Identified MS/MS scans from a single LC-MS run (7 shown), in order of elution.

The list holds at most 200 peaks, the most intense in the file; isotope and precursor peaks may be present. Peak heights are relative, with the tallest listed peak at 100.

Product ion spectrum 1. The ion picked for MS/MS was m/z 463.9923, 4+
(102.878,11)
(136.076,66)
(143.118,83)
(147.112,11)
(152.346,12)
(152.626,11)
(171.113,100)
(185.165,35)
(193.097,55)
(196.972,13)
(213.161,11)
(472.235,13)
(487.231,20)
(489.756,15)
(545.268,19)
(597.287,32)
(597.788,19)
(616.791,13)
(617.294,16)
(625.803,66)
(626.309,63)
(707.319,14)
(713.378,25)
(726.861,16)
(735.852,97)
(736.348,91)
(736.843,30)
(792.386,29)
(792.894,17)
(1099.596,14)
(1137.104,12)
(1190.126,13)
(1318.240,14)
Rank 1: VAVIGYGSQGHAHALNMK
Reliability: strong
Matched peaks: 136.08 is Imm-Y, 143.12 is a2, 147.11 is y1, 171.11 is b2, 489.76 is y9^2, 545.27 is y10-NH3^2, 597.29 is y11^2, 597.79 is y11^2 13C, 616.79 is y12-H2O^2, 617.29 is y12-NH3^2, 625.80 is y12^2, 626.31 is y12^2 13C, 713.38 is y6, 735.85 is y14^2, 736.35 is y14^2 13C, 736.84 is y14^2 13C2, 792.39 is y15^2, 792.89 is y15^2 13C

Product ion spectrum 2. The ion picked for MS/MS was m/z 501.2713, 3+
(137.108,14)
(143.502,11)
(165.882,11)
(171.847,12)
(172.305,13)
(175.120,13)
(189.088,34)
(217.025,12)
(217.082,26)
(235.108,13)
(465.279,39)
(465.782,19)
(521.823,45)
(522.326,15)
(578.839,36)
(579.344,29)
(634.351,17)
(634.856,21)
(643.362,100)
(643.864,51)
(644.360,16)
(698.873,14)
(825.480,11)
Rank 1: SEENLSEVLAVRR
Reliability: strong
Matched peaks: 175.12 is y1, 189.09 is a2, 217.08 is b2, 465.28 is y8^2, 465.78 is y8^2 13C, 521.82 is y9^2, 522.33 is y9^2 13C, 578.84 is y10^2, 579.34 is y10^2 13C, 634.35 is y11-H2O^2, 634.86 is y11-NH3^2, 643.36 is y11^2, 643.86 is y11^2 13C, 644.36 is y11^2 13C2, 698.87 is y12-H2O^2, 825.48 is y7-NH3

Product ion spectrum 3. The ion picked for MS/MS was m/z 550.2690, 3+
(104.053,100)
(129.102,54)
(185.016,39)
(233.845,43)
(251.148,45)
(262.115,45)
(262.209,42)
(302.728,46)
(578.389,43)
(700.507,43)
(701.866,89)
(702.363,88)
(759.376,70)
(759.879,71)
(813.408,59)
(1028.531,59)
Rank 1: MDFNLSKEHQMLR
Reliability: strong
Matched peaks: 104.05 is Imm-M, 701.87 is y11^2, 702.36 is y11^2 13C, 759.38 is y12^2, 759.88 is y12^2 13C, 813.41 is y6, 1028.53 is y8

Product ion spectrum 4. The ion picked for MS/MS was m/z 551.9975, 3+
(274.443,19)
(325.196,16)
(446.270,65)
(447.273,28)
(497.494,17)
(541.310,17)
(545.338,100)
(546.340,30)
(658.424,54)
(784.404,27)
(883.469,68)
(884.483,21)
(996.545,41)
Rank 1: MAGLKPDAVIIVATVR
Reliability: strong
Matched peaks: 446.27 is y4, 447.27 is y4 13C, 545.34 is y5, 546.34 is y5 13C, 658.42 is y6, 784.40 is b8, 883.47 is b9, 996.55 is b10

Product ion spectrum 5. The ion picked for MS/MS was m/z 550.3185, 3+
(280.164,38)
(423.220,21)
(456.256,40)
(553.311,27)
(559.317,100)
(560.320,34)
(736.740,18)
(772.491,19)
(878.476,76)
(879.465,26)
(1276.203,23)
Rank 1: RGIEPPIDVLPSLSR
Reliability: strong
Matched peaks: 280.16 is y5^2, 456.26 is b4, 553.31 is b5, 559.32 is y5, 560.32 is y5 13C, 878.48 is b8

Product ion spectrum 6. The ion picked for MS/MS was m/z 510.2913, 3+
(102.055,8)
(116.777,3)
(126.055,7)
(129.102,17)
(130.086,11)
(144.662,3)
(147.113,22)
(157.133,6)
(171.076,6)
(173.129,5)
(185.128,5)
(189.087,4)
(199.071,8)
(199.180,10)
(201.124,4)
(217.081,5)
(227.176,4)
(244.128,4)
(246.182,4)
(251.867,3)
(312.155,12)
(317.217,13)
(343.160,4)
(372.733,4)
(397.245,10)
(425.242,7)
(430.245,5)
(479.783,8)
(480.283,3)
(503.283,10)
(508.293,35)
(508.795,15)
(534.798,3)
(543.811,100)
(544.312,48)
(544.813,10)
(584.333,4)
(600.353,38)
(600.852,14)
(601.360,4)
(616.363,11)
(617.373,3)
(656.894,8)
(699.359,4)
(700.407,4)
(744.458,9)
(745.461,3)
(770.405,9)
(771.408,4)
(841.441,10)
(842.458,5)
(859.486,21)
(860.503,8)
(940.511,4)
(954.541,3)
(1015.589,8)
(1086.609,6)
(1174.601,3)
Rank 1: ESLIAGVDKLADAVK
Reliability: very strong
Matched peaks: 102.06 is a1, 129.10 is y1-H2O, 130.09 is y1-NH3, 147.11 is y1, 157.13 is int. IA-CO, 173.13 is int. SL-CO, 185.13 is int. IA, 189.09 is a2, 199.07 is b2-H2O, 199.18 is int. LI-CO, 201.12 is int. SL, 217.08 is b2, 227.18 is int. LI, 244.13 is int. DK, 246.18 is y2, 312.16 is b3-H2O, 317.22 is y3, 343.16 is int. AGVD, 372.73 is y7^2, 425.24 is b4-H2O, 430.25 is y8^2, 479.78 is y9^2, 480.28 is y9^2 13C, 503.28 is y5, 508.29 is y10^2, 508.80 is y10^2 13C, 534.80 is y11-H2O^2, 543.81 is y11^2, 544.31 is y11^2 13C, 544.81 is y11^2 13C2, 600.35 is y12^2, 600.85 is y12^2 13C, 616.36 is y6, 617.37 is y6 13C, 656.89 is y13^2, 700.41 is y14^2, 744.46 is y7, 745.46 is y7 13C, 842.46 is y8-NH3, 859.49 is y8, 1015.59 is y10, 1086.61 is y11

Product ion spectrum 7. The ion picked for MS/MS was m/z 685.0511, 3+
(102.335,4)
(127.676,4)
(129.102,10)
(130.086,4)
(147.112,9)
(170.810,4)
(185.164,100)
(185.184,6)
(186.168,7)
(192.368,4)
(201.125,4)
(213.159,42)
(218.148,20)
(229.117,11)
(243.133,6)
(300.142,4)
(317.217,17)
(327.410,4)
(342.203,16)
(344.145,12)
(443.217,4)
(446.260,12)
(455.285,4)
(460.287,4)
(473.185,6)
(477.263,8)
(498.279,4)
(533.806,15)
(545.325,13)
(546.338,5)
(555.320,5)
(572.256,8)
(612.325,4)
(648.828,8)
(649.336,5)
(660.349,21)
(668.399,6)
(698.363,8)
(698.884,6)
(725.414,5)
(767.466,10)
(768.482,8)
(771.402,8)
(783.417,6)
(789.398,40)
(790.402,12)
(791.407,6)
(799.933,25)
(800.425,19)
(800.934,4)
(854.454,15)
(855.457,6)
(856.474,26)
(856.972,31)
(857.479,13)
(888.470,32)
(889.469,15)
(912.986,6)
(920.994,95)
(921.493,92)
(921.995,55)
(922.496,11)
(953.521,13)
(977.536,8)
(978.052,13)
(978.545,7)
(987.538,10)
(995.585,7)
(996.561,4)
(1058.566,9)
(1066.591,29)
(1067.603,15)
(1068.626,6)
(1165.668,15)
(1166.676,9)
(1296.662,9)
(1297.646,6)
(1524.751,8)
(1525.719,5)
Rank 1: VIELGRVPMAVVEDVEVAK
Reliability: very strong
Matched peaks: 129.10 is y1-H2O, 130.09 is y1-NH3, 147.11 is y1, 185.16 is a2, 186.17 is a2 13C, 201.13 is y2-NH3, 213.16 is b2, 218.15 is y2, 229.12 is int. VE, 243.13 is int. IE, 317.22 is y3, 342.20 is b3, 344.15 is int. VED, 446.26 is y4, 455.29 is b4, 473.19 is int. EDVE, 498.28 is b9^2, 533.81 is b10^2, 545.33 is y5, 660.35 is y6, 668.40 is b6, 767.47 is b7, 771.40 is y7-H2O, 789.40 is y7, 790.40 is y7 13C, 791.41 is y7 13C2, 799.93 is y15^2, 856.47 is y16^2, 856.97 is y16^2 13C, 857.48 is y16^2 13C2, 888.47 is y8, 889.47 is y8 13C, 920.99 is y17^2, 921.49 is y17^2 13C, 922.00 is y17^2 13C2, 922.50 is y17^2 13C3, 977.54 is y18^2, 987.54 is y9, 995.59 is b9, 1058.57 is y10, 1066.59 is b10, 1067.60 is b10 13C, 1165.67 is b11, 1166.68 is b11 13C

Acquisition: The sample derives from Eubacterium maltosivorans. Cell pellets were sonicated, reduced (DTT), denatured (urea), alkylated (acrylamide), cleaned up by PAC on speedbeads, trypsin-digested overnight; peptides analysed by nanoLC-MS/MS on an Orbitrap Exploris 480. Sample details: material: cells; medium: basal medium with 2.5 g/L peptone and 2.5 g/L yeast extract; treatment: betaine; dose: 20 mM; time: late exponential phase. Digestion: trypsin. Instrument used: Orbitrap Exploris 480. Fragmentation used: HCD.